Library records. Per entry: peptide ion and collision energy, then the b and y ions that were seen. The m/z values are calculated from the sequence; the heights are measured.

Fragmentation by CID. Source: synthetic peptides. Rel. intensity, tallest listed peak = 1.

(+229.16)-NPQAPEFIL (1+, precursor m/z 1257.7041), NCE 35
441.27:0.02 = b2
569.32:0.26 = b3
618.35:0.08 = y5
640.36:0.73 = b4
689.39:0.05 = y6
737.41:0.01 = b5
866.46:0.22 = b6
914.50:0.44 = y8
1013.53:0.50 = b7
1126.61:1.00 = b8

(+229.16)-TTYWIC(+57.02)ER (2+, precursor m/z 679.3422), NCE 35
304.16:0.05 = y2
331.22:0.31 = b1
432.27:0.15 = b2
463.71:0.04 = y6(2+)
464.19:0.19 = y3
514.24:0.03 = y7(2+)
577.28:0.22 = y4
595.33:0.35 = b3
763.36:0.41 = y5
781.41:0.99 = b4
894.49:1.00 = b5
926.42:0.35 = y6
1027.47:0.46 = y7
1054.52:0.26 = b6
1183.57:0.59 = b7

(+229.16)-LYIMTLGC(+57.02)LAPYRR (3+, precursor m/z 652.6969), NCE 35
247.65:0.03 = y3(2+)
296.17:0.12 = y4(2+)
331.22:0.05 = y2
331.69:0.09 = y5(2+)
343.25:0.55 = b1
388.23:0.05 = y6(2+)
468.25:0.05 = y7(2+)
494.28:0.03 = y3
496.76:0.12 = y8(2+)
506.32:0.35 = b2
553.30:0.17 = y9(2+)
591.34:0.41 = y4
603.82:0.31 = y10(2+)
619.40:0.60 = b3
662.37:0.10 = y5
669.34:0.10 = y11(2+)
725.89:0.28 = y12(2+)
750.44:0.50 = b4
775.46:0.08 = y6
807.42:1.00 = y13(2+)
851.49:0.56 = b5
891.49:0.81 = b13(2+)
935.49:0.04 = y7
964.57:0.13 = b6
992.51:0.06 = y8
1021.60:0.19 = b7
1181.63:0.17 = b8
1294.71:0.04 = b9
1365.75:0.08 = b10
1625.86:0.01 = b12

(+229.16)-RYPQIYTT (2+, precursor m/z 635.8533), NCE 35
221.11:0.03 = y2
384.18:0.01 = y3
386.27:0.11 = b1
387.73:0.26 = b4(2+)
444.27:0.39 = b5(2+)
525.80:0.99 = b6(2+)
549.33:0.09 = b2
576.32:1.00 = b7(2+)
646.39:0.02 = b3
722.37:0.06 = y6
774.45:0.14 = b4
885.44:0.05 = y7
887.53:0.26 = b5
1050.59:0.20 = b6
1151.64:0.02 = b7

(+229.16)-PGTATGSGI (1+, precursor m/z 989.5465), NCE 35
384.24:0.17 = b2
485.29:0.47 = b3
556.33:0.78 = b4
657.38:0.83 = b5
714.40:0.61 = b6
801.43:1.00 = b7
858.45:0.74 = b8

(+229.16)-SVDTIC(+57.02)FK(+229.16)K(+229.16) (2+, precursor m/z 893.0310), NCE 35
317.20:0.05 = b1
376.28:0.47 = y1
416.27:0.25 = b2
520.82:0.15 = y4(2+)
531.30:0.80 = b3
627.89:0.96 = y6(2+)
632.35:0.30 = b4
685.40:0.36 = y7(2+)
705.40:0.28 = b8(2+)
733.53:0.15 = y2
734.93:0.05 = y8(2+)
745.43:0.32 = b5
880.60:0.14 = y3
905.46:0.07 = b6
1040.63:0.51 = y4
1052.53:0.20 = b7
1153.72:0.08 = y5
1254.76:1.00 = y6
1369.79:0.17 = y7
1409.79:0.26 = b8
1468.86:0.09 = y8

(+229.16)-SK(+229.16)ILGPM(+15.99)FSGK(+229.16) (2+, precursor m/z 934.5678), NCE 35
317.20:0.02 = b1
376.28:0.12 = y1
433.30:0.15 = y2
520.33:0.20 = y3
527.85:0.05 = b6(2+)
667.40:0.09 = y4
674.46:0.35 = b2
674.91:0.09 = b8(2+)
718.42:0.03 = b9(2+)
746.93:0.08 = b10(2+)
776.47:0.18 = y10(2+)
787.54:0.66 = b3
814.43:0.03 = y5
900.63:1.00 = b4
911.49:0.29 = y6
957.65:0.40 = b5
968.51:0.58 = y7
1081.59:0.40 = y8
1194.68:0.15 = y9
1201.74:0.05 = b7
1348.81:0.05 = b8
1435.84:0.08 = b9
1492.86:0.06 = b10
1551.93:0.02 = y10

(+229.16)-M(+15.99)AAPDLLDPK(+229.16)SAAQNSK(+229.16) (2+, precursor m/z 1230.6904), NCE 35
519.28:0.04 = b3
694.92:0.11 = y9(2+)
705.41:0.01 = y4
731.36:0.05 = b5
776.45:0.02 = y5
844.44:0.02 = b6
847.48:0.01 = y6
865.51:0.06 = y12(2+)
934.52:0.03 = y7
957.53:0.03 = b7
971.55:0.05 = y14(2+)
1007.07:0.02 = y15(2+)
1043.06:0.03 = b16(2+)
1072.55:0.52 = b8
1388.83:1.00 = y9
1503.85:0.07 = y10
1526.87:0.02 = b10
1616.94:0.02 = y11
1684.93:0.01 = b12
1730.02:0.12 = y12
1942.10:0.09 = y14

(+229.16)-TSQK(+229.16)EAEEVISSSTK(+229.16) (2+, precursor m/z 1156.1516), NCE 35
376.28:0.08 = y1
418.25:0.02 = b2
475.79:0.02 = y7(2+)
477.32:0.06 = y2
546.31:0.03 = b3
564.36:0.05 = y3
651.39:0.15 = y4
681.37:0.04 = b8(2+)
704.87:0.01 = y11(2+)
730.90:0.04 = b9(2+)
738.42:0.24 = y5
787.45:0.10 = b10(2+)
830.96:0.03 = b11(2+)
851.50:0.28 = y6
874.48:0.04 = b12(2+)
883.50:0.12 = y12(2+)
903.57:0.07 = b4
947.53:0.11 = y13(2+)
950.57:0.21 = y7
968.52:0.12 = b14(2+)
991.05:0.11 = y14(2+)
1032.61:0.26 = b5
1079.61:0.16 = y8
1103.65:1.00 = b6
1208.66:0.06 = y9
1232.69:0.18 = b7
1279.69:0.19 = y10
1361.73:0.24 = b8
1408.74:0.10 = y11
1460.80:0.23 = b9
1573.88:0.29 = b10
1660.92:0.07 = b11
1747.95:0.05 = b12
1765.99:0.09 = y12
1936.03:0.04 = b14
1981.09:0.10 = y14

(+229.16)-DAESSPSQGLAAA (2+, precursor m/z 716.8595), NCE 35
345.21:0.37 = y4
402.23:0.12 = y5
416.23:0.12 = b2
530.29:0.25 = y6
545.28:1.00 = b3
632.31:0.75 = b4
719.34:0.50 = b5
801.41:0.25 = y9
816.39:0.12 = b6
888.44:0.12 = y10
903.43:0.37 = b7
1031.48:0.50 = b8
1088.52:0.25 = y12
1201.59:0.75 = b10

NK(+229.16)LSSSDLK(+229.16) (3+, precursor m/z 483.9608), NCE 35
245.18:0.01 = y2(2+)
293.20:0.07 = b3(2+)
336.72:0.11 = b4(2+)
346.21:0.02 = y4(2+)
376.28:0.83 = y1
380.23:0.06 = b5(2+)
389.73:0.03 = y5(2+)
423.75:0.10 = b6(2+)
433.25:0.07 = y6(2+)
472.31:1.00 = b2
489.36:0.33 = y2
537.80:0.14 = b8(2+)
585.39:0.15 = b3
604.39:0.30 = y3
668.42:0.02 = y8(2+)
672.42:0.04 = b4
691.42:0.19 = y4
759.46:0.01 = b5
778.45:0.08 = y5
865.48:0.06 = y6
961.52:0.01 = b7

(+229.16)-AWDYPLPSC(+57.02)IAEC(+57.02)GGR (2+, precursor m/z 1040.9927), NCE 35
301.21:0.03 = b1
449.19:0.05 = y4
487.29:0.08 = b2
505.21:0.02 = y9(2+)
578.24:0.01 = y5
602.31:1.00 = b3
649.27:0.03 = y6
762.36:0.03 = y7
765.38:0.26 = b4
862.43:0.10 = b5
922.39:0.03 = y8
975.51:0.24 = b6
1009.42:0.45 = y9
1106.47:0.40 = y10
1159.60:0.02 = b8
1219.56:0.06 = y11
1316.61:0.61 = y12
1319.63:0.03 = b9
1432.71:0.02 = b10
1479.67:0.79 = y13
1503.75:0.03 = b11
1594.70:0.07 = y14
1632.79:0.04 = b12
1780.78:0.06 = y15
1906.87:0.01 = b15